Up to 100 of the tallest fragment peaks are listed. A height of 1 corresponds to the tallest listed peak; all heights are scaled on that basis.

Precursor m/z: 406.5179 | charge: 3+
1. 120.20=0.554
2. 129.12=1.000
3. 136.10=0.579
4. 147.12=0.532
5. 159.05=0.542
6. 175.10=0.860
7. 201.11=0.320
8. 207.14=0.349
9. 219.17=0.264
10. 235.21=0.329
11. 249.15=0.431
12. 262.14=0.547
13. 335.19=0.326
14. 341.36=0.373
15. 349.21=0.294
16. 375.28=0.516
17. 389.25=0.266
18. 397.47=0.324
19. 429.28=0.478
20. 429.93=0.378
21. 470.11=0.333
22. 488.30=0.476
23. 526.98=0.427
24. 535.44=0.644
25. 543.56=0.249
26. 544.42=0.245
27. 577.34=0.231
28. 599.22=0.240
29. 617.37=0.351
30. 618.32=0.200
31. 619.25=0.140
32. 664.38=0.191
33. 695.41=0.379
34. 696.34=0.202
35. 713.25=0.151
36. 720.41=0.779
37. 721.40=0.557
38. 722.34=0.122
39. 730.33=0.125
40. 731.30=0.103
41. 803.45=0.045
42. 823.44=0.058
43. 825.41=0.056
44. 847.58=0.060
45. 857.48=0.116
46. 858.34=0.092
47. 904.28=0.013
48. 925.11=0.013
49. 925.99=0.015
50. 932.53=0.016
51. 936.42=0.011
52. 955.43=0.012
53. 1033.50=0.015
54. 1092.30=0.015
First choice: MDNHCELLSR [almost certain]
Modifications: none
Molecular formula: C48H80N16O17S2
Calculated monoisotopic mass: 1216.5329 Da
Error: -0.8 ppm
Bond coverage: 8 of 9
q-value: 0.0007
Peak labels:
175.10 y1
219.17 a2
262.14 y2
375.28 y3
429.28 y7(2+)
488.30 y4
543.56 y9(2+)
617.37 y5
720.41 y6
730.33 b6
825.41 b7-H2O
857.48 y7

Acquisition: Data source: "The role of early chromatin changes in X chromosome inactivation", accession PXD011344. Sample origin: Mus musculus. Sample conditions: strain: TX1072 female embryonic stem cell line or derived clone; material: embryonic stem cell nuclear extract; extract: anti-FLAG immunoprecipitation, on-bead digest. Protease used: trypsin. Instrument: Orbitrap Fusion; fragmentation: HCD. Fragment masses are of low resolution, good to about 0.5 m/z.